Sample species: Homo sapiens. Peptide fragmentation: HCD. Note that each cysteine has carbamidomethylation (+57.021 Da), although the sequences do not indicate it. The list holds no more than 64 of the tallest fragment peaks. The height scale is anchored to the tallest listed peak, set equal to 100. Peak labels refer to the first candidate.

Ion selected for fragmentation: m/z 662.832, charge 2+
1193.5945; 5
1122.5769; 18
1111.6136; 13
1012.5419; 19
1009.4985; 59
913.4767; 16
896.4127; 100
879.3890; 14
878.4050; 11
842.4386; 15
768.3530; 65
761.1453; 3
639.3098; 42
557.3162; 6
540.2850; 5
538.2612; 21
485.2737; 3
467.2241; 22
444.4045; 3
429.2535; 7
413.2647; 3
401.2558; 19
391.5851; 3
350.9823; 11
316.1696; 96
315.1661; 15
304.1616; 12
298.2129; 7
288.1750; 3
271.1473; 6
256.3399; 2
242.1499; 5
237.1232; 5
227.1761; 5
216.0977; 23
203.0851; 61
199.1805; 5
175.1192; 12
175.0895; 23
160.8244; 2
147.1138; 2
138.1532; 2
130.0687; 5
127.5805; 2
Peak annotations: 175.1192 y1 +R | 304.1616 y2 +E | 467.2241 y3 +Y | 538.2612 y4 +A | 639.3098 y5 +T | 768.3530 y6 +E | 896.4127 y7 +Q | 1009.4985 y8 +L | 1122.5769 y9 +L | 203.0851 b2 +MA | 316.1696 b3 +L | 429.2535 b4 +L | 557.3162 b5 +Q | 878.4050 y7-H2O | 879.3890 y7-NH3 | 540.2850 b5-NH3 | 175.0895 a2 | 288.1750 a3 | 401.2558 a4 | 199.1805 int. LL-CO | 227.1761 int. LL | 242.1499 int. LQ | 298.2129 int. ALL
Best match: MALLQETAYER, secure, 99%
PTMs: none; Chemical formula: C57H93N15O19S; Share of listed intensity explained: 80%; Backbone bonds with an ion: 9 of 10; Measured neutral mass: 1323.649 Da